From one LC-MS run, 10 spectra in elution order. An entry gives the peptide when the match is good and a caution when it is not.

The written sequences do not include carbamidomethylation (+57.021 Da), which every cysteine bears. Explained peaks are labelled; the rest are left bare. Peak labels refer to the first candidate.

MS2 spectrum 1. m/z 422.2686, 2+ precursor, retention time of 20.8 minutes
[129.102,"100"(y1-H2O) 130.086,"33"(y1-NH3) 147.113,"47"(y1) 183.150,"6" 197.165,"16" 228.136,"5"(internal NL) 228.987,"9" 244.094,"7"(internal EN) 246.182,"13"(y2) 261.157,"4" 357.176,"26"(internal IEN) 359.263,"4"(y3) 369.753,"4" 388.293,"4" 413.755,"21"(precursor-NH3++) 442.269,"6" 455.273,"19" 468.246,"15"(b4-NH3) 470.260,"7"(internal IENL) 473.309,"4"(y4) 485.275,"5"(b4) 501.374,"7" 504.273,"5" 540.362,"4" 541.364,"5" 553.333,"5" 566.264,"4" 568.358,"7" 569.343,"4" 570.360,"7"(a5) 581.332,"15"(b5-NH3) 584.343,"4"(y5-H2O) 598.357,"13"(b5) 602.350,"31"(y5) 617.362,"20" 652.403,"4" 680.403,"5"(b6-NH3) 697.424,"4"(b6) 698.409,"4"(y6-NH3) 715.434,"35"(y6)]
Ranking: {"KIENLVK": "very strong"}
Modified residues: none; Monoisotopic mass: 842.5226 Da; Error: +0.1 ppm; Backbone bonds with an ion: 6 of 6

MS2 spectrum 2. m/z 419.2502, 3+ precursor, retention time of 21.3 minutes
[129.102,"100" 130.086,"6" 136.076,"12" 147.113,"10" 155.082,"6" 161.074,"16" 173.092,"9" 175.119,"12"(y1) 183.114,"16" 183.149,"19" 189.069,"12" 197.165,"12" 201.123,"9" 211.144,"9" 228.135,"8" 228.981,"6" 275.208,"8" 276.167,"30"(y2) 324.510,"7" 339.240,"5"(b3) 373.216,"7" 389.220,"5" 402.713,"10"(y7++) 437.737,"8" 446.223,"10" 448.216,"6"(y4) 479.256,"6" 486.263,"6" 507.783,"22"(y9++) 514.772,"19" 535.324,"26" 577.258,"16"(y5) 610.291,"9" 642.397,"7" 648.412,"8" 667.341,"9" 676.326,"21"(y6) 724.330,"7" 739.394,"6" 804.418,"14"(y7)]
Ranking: {"KIPLKVEGDTR": "very strong"}
Modified residues: none; Monoisotopic mass: 1254.7296 Da; Error: -0.6 ppm; Backbone bonds with an ion: 8 of 10

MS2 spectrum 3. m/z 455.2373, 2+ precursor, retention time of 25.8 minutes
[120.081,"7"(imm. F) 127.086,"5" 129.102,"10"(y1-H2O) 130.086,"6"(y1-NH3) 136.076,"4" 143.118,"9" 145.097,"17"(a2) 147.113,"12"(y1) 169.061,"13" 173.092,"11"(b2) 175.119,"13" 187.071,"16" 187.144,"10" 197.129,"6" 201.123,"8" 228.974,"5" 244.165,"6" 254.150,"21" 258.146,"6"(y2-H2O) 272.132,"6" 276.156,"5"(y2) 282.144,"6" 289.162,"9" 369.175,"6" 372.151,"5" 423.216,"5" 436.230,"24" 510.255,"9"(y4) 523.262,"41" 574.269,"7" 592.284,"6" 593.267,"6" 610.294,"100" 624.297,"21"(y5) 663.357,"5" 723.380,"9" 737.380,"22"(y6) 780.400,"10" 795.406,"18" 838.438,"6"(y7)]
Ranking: {"ATLNSFEK": "very strong"}
Modified residues: none; Monoisotopic mass: 908.4603 Da; Error: -0.3 ppm; Backbone bonds with an ion: 6 of 7

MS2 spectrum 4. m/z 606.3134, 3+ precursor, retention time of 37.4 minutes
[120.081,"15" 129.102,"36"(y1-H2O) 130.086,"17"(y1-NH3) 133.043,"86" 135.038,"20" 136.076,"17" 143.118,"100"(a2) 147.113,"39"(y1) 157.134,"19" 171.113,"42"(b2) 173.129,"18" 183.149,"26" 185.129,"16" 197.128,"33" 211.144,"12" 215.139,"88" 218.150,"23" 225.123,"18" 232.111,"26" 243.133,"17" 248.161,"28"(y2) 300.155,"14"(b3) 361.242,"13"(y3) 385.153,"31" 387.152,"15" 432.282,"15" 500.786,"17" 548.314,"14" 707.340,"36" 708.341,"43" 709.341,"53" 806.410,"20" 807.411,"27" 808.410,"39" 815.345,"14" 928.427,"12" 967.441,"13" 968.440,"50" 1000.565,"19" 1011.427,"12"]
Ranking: {"AVELMASHNM[+15.9949]GSVIITK": "weak", "AVELM[+15.9949]ASHNMGSVIITK": "very weak"}

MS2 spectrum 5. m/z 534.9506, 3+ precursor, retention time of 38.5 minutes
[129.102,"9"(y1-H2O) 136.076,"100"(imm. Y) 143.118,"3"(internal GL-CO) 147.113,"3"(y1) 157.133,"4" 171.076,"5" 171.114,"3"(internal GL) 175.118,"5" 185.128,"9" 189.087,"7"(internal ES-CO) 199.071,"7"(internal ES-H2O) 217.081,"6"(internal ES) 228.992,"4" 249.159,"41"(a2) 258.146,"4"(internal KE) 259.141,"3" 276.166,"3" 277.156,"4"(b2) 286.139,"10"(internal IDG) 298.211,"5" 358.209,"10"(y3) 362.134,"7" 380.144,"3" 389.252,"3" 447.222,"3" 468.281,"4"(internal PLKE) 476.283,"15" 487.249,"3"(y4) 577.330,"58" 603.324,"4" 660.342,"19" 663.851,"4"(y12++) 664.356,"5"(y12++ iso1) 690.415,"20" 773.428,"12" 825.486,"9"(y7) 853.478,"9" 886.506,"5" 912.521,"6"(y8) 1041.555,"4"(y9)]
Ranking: {"YIDGLESPLKEPNK": "very strong"}
Modified residues: none; Monoisotopic mass: 1601.8301 Da; Error: -0.1 ppm; Backbone bonds with an ion: 7 of 13

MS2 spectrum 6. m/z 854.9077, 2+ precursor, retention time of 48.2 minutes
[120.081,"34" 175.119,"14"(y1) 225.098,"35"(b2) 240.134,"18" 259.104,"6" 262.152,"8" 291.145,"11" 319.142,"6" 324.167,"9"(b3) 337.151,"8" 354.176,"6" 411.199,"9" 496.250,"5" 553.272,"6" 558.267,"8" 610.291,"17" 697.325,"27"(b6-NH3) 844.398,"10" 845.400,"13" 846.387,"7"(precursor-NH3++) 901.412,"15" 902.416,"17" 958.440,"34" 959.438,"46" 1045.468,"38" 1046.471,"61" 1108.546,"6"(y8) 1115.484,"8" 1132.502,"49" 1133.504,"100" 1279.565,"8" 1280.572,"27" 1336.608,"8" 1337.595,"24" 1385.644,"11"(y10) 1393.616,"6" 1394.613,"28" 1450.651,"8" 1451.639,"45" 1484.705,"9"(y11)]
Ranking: {"SHVNYLNEDWYLR": "strong"}
Modified residues: none; Monoisotopic mass: 1707.8005 Da; Error: +0.2 ppm; Backbone bonds with an ion: 4 of 12
Apparently also in the isolation window: GSLGGGFSSGGFSGGSFSR, charge 2, m/z 854.39; its peaks: 262.152 y2 | 496.250 y4 | 553.272 y5 | 610.291 y6 | 844.398 y8 | 901.412 y9 | 958.440 y10 | 1045.468 y11 | 1132.502 y12 | 1279.565 y13 | 1393.616 y15

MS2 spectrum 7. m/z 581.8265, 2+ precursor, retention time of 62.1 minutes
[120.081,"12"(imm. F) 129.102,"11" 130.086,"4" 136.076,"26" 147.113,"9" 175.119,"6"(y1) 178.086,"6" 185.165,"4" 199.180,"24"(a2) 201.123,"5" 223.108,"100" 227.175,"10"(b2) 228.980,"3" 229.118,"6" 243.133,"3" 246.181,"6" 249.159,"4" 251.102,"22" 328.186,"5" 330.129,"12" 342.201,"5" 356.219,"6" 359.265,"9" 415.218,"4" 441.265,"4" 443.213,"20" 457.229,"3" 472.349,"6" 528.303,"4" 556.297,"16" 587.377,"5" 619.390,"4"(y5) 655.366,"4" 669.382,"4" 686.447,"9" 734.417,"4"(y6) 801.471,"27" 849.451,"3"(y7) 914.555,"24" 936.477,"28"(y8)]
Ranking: {"LISDDLAFIR": "very strong"}
Modified residues: none; Monoisotopic mass: 1161.6394 Da; Error: -0.8 ppm; Backbone bonds with an ion: 5 of 9

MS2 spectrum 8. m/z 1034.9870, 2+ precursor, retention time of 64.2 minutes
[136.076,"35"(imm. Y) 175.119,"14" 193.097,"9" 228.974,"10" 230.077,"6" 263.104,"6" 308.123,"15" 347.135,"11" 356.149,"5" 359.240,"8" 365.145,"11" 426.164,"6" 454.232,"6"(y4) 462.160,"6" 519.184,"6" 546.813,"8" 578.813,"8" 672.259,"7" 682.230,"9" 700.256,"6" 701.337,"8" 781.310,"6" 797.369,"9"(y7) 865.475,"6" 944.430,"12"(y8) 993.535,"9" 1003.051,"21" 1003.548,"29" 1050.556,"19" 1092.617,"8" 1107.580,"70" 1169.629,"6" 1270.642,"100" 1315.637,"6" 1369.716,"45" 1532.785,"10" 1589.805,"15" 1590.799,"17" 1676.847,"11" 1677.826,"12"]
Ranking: {"VNSPEEVEQIFDDISYGK": "weak"}

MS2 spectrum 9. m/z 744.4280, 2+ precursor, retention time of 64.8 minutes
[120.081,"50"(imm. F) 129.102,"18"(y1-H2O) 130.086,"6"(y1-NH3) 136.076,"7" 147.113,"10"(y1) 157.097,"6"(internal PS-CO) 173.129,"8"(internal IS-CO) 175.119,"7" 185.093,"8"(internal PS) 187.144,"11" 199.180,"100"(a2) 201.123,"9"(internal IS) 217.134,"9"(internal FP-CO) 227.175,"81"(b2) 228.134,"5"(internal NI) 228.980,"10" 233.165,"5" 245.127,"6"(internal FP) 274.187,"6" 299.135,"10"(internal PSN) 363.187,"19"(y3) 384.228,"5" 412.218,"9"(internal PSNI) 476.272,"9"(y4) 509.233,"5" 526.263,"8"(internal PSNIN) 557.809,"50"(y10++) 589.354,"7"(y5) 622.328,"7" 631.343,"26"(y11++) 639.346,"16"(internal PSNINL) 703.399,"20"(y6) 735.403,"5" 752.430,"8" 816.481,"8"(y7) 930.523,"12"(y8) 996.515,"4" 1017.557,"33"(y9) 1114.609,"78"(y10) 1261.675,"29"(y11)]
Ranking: {"IIFPSNINLISEK": "strong"}
Modified residues: none; Monoisotopic mass: 1486.8395 Da; Error: +1.3 ppm; Backbone bonds with an ion: 10 of 12

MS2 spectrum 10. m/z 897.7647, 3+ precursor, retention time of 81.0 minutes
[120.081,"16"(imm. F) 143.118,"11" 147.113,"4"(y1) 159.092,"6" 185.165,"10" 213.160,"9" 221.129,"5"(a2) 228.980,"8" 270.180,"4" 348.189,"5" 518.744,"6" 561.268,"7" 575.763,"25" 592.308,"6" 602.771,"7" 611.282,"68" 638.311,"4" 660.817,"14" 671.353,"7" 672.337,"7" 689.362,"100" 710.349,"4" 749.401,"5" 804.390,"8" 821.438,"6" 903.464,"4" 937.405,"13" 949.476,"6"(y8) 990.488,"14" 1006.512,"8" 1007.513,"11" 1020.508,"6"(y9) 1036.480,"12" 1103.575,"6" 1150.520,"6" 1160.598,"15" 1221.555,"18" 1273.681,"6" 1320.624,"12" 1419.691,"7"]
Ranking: {"TFDEFVQEMIFGNLANNIFNEAK": "weak"}

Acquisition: Sample conditions: organism: Metallosphaera javensis and Candidatus Micrarchaeota ARM-1; material: whole cells; treatment: co-culture with symbiont ARM-1. The peptides result from digestion with trypsin. Precursors were fragmented using HCD; instrument: Orbitrap Exploris 480.